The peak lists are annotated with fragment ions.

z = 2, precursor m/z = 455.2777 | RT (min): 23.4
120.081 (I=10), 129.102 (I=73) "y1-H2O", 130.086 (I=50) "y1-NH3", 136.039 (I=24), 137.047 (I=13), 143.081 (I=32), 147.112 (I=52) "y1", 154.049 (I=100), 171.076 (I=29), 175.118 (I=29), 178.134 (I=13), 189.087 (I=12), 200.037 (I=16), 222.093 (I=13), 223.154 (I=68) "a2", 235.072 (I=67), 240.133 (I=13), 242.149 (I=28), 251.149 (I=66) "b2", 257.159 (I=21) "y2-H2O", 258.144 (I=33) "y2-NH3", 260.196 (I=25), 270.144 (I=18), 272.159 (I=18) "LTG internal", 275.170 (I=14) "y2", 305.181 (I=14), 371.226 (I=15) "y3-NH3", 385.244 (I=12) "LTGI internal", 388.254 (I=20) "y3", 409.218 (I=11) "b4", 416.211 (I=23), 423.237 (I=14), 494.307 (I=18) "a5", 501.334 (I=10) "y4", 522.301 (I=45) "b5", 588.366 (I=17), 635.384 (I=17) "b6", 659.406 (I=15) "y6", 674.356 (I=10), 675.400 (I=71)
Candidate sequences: {"HLTGIIQK": "99%"}
PTMs: none; Formula: C41H72N12O11; Precursor mass error: -3.8 ppm; Cleavages seen: 5 of 7; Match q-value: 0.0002; Protein match: Nik-related protein kinase (Nrk, Q9R0G8); Residues: 329-336; Organism: Mus musculus; Residues whose order the peaks leave open: H1-L2, T3-G4

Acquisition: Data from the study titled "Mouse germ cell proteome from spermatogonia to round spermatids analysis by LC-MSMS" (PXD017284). The sample comes from Mus musculus. Lysis in urea/thiourea/SDS buffer, DTT reduction, IAM alkylation, trypsin digestion; high-pH reversed-phase fractionation into five fractions; Ultimate 3000 nanoLC with Q Exactive HF data-dependent MS/MS. Protease used: trypsin. These are HCD spectra acquired on Q Exactive HF.